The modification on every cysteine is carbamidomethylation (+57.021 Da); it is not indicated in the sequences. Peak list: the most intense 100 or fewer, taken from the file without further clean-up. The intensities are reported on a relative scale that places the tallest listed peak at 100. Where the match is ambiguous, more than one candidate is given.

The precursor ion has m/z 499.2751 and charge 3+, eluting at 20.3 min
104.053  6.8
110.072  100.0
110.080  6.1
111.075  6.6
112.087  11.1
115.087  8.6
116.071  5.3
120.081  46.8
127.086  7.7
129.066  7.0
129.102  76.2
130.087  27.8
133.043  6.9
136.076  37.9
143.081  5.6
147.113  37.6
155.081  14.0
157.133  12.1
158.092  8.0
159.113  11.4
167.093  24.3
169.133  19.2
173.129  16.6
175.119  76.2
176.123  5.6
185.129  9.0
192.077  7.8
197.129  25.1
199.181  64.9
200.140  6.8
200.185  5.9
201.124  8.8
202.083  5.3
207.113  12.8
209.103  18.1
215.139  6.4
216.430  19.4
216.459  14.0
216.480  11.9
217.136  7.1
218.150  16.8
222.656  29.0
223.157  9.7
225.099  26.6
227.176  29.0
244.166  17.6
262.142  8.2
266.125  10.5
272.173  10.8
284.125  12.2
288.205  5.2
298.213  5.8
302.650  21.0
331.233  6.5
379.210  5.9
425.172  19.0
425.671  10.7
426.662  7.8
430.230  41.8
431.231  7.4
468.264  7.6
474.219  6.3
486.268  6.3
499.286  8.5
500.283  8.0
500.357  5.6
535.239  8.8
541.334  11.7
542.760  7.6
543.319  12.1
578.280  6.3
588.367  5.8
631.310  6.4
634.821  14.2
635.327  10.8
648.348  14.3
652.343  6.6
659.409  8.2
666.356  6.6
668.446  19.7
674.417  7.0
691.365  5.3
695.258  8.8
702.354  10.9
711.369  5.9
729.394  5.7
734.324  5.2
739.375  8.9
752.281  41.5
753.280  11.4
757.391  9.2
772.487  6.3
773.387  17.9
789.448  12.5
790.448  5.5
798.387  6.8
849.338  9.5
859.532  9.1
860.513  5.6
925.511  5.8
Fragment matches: 147.113 (y1); 262.142 (y2); 167.093 (y3^2); 430.230 (y4); 543.319 (y5); 215.139 (b2); 486.268 (b4); 757.391 (b7); 129.102 (y1-H2O); 130.087 (y1-NH3); 197.129 (b2-H2O); 468.264 (b4-H2O); 652.343 (b6-H2O); 739.375 (b7-H2O); 666.356 (b13-H2O^2); 729.394 (a7); 112.087 (imm R-NH3); 431.231 (y4 iso1)
Suggested sequence: LTRDPSSPVIPADK - firm
Calculated monoisotopic mass: 1494.8042 Da | Mass error: -0.5 ppm | Backbone bonds with an ion: 8 of 13 | Species: Echinococcus multilocularis | Measured neutral mass: 1494.803 Da

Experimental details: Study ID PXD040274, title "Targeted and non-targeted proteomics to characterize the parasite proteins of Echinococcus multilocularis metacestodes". Origin (species): Echinococcus multilocularis. Conditions of this sample: material: metacestode vesicle tissue; method: nanoLC C18, Q Exactive, data-dependent label-free. Digestion protease: trypsin. For these spectra the fragmentation method was HCD.